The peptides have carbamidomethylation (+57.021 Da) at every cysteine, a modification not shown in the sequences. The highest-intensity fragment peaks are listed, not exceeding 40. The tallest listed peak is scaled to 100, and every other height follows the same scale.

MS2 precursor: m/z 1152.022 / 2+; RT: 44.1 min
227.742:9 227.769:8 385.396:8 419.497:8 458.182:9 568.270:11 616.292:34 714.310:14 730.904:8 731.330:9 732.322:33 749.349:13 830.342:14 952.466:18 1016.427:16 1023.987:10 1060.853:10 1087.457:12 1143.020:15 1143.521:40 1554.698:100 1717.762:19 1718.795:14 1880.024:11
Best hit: QEAEKYPGAELAWCQEEHK (prob. 0.90)
Modified residues: only the fixed ones | Formula: C100H147N27O34S | Intensity explained: 66% | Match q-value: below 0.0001 | Source protein: 2-oxoglutarate dehydrogenase-like, mitochondrial (OGDHL, Q9ULD0) | Position in protein: 929-947 | Taxon: Homo sapiens | Measured neutral mass: 2302.029 Da | Order not fixed by the main ion series: Q1-E4, P7-L11, C14-K19
Annotation: 830.342 y6, 1016.427 y7, 1087.457 y8, 1554.698 y13, 1717.762 y14, 458.182 b4, 749.349 b6, 568.270 b5-H2O, 731.330 b6-H2O, 732.322 b6-NH3, 1143.020 precursor-H2O 2+, 1143.521 precursor-NH3 2+

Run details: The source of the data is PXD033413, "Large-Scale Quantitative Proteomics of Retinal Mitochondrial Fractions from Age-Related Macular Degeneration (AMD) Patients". Sampled organism(s): Homo sapiens. Experimental condition: material: retinal pigment epithelium, organelle-enriched fraction; clinical group: no AMD (Minnesota Grading System stage 1). Digestion enzyme: trypsin. The measurements were made on Orbitrap Fusion Lumos.